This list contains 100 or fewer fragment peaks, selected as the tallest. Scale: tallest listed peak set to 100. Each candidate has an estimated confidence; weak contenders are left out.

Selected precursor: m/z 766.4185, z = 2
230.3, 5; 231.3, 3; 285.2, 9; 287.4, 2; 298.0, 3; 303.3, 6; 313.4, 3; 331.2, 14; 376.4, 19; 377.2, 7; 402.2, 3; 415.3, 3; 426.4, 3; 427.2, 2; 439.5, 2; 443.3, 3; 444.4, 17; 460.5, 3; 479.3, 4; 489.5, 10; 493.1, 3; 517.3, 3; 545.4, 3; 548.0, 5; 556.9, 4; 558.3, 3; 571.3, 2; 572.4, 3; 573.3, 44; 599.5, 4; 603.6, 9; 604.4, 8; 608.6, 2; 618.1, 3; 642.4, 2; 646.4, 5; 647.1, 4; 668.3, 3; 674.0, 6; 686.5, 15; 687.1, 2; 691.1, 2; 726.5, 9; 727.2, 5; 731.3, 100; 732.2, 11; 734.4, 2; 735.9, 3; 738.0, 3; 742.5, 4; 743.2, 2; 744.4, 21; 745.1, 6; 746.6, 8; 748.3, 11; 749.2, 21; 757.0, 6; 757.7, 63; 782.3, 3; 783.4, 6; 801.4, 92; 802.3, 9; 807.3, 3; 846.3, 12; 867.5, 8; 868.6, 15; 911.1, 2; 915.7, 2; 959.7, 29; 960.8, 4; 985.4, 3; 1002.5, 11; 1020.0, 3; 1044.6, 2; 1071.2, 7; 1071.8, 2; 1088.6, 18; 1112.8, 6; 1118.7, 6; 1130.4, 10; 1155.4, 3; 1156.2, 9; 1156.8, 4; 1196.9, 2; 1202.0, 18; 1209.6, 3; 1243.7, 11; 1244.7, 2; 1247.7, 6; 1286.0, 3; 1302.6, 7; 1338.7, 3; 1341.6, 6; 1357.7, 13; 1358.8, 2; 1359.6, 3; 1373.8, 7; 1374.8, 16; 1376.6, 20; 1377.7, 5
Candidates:
  [TMT6plex]-TIELDNSQINR (almost certain)
Modifications: a TMT 6/10/11-plex tag on the N-terminus | Chemical formula: C61[13C]4H111N18[15N]O23 | Matched intensity: 54% | Bonds covered: 10 of 10 | Protein: Hbs1-like (S. cerevisiae) (Hbs1l, L7N209) | Species: Mus musculus | Stretches of unproven order: none
Identified fragments: 303.3 is a1, 331.2 is b1, 402.2 is y3, 426.4 is b2-18, 444.4 is b2, 545.4 is a3, 573.3 is b3, 668.3 is b4-18, 686.5 is b4, 731.3 is y6, 732.2 is y6 M+1, 757.7 is prec-18(2+), 783.4 is b5-18, 801.4 is b5, 802.3 is b5 M+1, 846.3 is y7, 915.7 is b6, 959.7 is y8, 960.8 is y8 M+1, 1002.5 is b7, 1088.6 is y9, 1130.4 is b8, 1243.7 is b9, 1244.7 is b9 M+1, 1357.7 is b10, 1358.8 is b10 M+1

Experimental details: The study covers Homo sapiens and Mus musculus. Protein digestion was performed with trypsin. Precursors were fragmented using CID. The fragment scans are low resolution (about ±0.5 m/z).